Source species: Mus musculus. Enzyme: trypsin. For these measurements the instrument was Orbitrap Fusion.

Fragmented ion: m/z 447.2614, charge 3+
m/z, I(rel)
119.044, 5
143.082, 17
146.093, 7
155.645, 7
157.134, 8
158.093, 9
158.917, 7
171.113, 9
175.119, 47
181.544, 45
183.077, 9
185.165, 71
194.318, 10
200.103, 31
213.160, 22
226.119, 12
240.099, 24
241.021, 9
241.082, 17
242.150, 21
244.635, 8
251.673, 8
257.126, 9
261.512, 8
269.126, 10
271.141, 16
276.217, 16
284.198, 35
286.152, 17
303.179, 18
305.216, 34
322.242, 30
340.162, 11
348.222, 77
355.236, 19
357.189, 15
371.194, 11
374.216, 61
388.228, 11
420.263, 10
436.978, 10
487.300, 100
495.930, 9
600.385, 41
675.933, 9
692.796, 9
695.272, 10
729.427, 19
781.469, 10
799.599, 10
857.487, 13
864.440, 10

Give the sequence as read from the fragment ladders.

At charge 3+, a precursor m/z of 447.2614 gives a neutral mass of 1338.762 Da.

Reading from the C-terminal end, the y series starts at water plus a proton (19.018):
y1 175.119: +156.101 = R
y2 303.179: +128.060 = Q
y3 374.216: +71.037 = A
y4 487.300: +113.084 = L/I
y5 600.385: +113.085 = L/I
y6 729.427: +129.042 = E
y7 857.487: +128.060 = Q
MH+ - last y ion: 482.28 = an unread stretch

b fragments, read from the N-terminus, starting with one proton (1.007):
b2 213.160: +212.153 = possibly L/I + V (order not shown)
b3 284.198: +71.038 = A
b4 355.236: +71.038 = A

b 355.236 plus y 857.487 differs from the neutral mass plus two protons by 128.05 = Q

So far the sequence reads {212.153}AAQQELLAQR, with masses in place of the unread parts. Any L could be I.

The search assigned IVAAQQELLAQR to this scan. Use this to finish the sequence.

212.153 Da is IV, whose residues add up to 212.152.
Total: 1338.762 Da calculated, 1338.762 Da from the precursor.

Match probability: 0.99
Matched peaks: 143.082 -> int. AA, 158.093 -> y1-17, 171.113 -> int. VA, 175.119 -> y1, 185.165 -> a2, 200.103 -> int. AQ, 213.160 -> b2, 242.150 -> int. VAA, 257.126 -> int. QQ, 271.141 -> int. AAQ, 284.198 -> b3, 286.152 -> y2-17, 303.179 -> y2, 355.236 -> b4, 357.189 -> y3-17, 371.194 -> int. QEL, 374.216 -> y3, 487.300 -> y4, 600.385 -> y5, 729.427 -> y6, 857.487 -> y7